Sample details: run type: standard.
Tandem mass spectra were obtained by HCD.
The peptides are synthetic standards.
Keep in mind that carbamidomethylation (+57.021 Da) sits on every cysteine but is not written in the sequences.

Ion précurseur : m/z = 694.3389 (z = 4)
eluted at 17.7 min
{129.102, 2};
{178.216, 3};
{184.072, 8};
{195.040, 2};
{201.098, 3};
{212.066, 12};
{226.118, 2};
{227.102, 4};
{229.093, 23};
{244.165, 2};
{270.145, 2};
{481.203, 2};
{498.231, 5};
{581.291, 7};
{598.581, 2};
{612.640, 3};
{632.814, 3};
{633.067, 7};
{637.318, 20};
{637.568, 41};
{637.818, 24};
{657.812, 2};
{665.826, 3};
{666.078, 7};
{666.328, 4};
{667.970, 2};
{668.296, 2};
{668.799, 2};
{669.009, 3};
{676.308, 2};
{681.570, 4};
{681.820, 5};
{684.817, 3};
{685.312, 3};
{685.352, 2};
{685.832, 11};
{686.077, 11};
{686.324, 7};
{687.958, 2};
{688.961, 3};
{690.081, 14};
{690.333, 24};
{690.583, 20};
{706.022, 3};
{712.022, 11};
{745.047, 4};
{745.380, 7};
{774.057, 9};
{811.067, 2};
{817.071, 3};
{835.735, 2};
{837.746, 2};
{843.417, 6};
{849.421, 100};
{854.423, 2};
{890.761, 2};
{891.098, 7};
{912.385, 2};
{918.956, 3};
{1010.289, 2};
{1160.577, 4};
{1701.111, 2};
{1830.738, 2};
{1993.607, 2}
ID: NNPESVEENTTEEKNKPSTEEKLK
How sure: 90%
Competing matches: -
Elemental formula: C114H188N32O48
Calculated monoisotopic mass: 2773.3254 Da
Precursor error: +0.4 ppm
Intensity explained: 69%
Cleavages seen: 7 of 23
Neutral mass: 2773.326 Da
Interpreted peaks: 129.102 y1-H2O | 201.098 a2 | 212.066 b2-NH3 | 229.093 b2 | 637.318 y22++++ | 637.568 y22++++ 13C | 637.818 y22++++ 13C2 | 665.826 y23++++ | 666.078 y23++++ 13C | 666.328 y23++++ 13C2 | 669.009 y17+++ | 690.081 precursor-NH3++++ | 690.333 precursor-NH3++++ 13C | 690.583 precursor-NH3++++ 13C2 | 712.022 y18+++ | 745.047 y19+++ | 745.380 y19+++ 13C | 774.057 y20+++ | 817.071 y21+++ | 849.421 y22+++ | 1160.577 y20++